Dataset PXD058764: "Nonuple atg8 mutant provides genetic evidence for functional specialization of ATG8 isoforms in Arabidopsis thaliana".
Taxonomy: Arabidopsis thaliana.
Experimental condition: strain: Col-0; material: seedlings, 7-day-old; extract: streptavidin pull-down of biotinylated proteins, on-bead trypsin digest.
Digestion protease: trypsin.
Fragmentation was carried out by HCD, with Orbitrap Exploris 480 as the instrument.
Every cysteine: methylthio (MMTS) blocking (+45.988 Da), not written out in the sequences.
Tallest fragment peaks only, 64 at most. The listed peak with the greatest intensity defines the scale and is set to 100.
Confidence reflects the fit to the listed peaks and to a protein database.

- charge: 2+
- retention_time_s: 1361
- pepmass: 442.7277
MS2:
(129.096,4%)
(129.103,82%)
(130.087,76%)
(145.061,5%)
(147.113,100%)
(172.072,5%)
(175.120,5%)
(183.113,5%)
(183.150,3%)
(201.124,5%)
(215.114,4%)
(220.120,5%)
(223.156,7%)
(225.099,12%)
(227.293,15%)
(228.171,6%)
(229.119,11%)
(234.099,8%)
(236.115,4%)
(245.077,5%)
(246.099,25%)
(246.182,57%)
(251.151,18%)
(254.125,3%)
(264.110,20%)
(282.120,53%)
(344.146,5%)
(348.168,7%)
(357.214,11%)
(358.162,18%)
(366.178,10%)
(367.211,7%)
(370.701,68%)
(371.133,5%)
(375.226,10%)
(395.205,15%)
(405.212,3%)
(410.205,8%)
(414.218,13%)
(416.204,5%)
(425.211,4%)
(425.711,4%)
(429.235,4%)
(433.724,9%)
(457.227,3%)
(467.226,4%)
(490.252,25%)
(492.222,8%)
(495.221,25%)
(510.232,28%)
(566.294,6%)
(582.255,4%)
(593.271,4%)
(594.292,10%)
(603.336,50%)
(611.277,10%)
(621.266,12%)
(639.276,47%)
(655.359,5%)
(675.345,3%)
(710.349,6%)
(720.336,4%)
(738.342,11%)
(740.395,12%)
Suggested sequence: GSHLDEVK
ID confidence: very strong
Molecular formula: C37H61N11O14 | Monoisotopic mass: 883.4399 Da | Precursor mass error: +1.0 ppm | Stretches of unproven order: none
What each peak is:
y(1)-H2O 129.103
y(1)-NH3 130.087
b(2) 145.061
y(1) 147.113
internal LD-CO 201.124
internal HL-CO 223.156
internal SH 225.099
y(2)-H2O 228.171
internal LD 229.119
internal DE 245.077
y(2) 246.182
internal HL 251.151
a(3) 254.125
b(3)-H2O 264.110
b(3) 282.120
internal DEV 344.146
y(3)-H2O 357.214
internal LDE 358.162
internal HLD 366.178
a(4) 367.211
y(6)++ 370.701
y(3) 375.226
b(4) 395.205
y(7)-H2O++ 405.212
y(7)++ 414.218
p-H2O++ 433.724
internal LDEV 457.227
y(4) 490.252
b(5)-H2O 492.222
internal HLDE 495.221
b(5) 510.232
y(5) 603.336
a(6) 611.277
b(6)-H2O 621.266
b(6) 639.276
a(7) 710.349
b(7)-H2O 720.336
b(7) 738.342
y(6) 740.395